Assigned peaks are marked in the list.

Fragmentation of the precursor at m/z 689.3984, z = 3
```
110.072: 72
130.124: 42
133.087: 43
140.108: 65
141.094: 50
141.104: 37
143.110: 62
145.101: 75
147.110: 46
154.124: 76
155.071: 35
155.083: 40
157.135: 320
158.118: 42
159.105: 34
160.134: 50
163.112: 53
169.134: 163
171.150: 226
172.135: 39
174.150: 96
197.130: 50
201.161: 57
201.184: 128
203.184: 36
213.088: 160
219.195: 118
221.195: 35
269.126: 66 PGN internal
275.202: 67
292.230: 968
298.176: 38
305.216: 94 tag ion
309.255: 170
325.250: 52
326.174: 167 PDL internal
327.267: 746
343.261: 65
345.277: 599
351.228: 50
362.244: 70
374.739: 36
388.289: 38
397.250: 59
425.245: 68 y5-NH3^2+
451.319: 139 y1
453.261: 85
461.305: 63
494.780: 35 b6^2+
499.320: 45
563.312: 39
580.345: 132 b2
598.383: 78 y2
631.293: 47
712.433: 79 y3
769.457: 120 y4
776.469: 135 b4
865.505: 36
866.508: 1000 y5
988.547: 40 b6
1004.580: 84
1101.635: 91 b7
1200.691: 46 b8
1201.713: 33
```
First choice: M(ox)K(itraq8)PVPDLVPGNFK(itraq8), 0.99
Elemental formula: C81[13C]14H156N22[15N]2O24S
Theoretical neutral mass: 2065.1855 Da
Intensity explained: 29%
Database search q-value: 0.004
Source protein: Fibrinogen alpha chain (FGA, P02671)
Observed mass: 2065.173 Da
Stretches of unproven order: M1-K2, P3-V4, P5-D6

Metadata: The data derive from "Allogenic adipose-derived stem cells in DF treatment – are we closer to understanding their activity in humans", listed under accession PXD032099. Source species: Homo sapiens. Recorded for this sample: material: wound scraping; clinical group: neuropathic diabetic foot ulcer. Digestion enzyme: trypsin. The instrument used was Q Exactive. Multiply charged fragments may be listed at their singly charged m/z, since the data were charge-deconvoluted.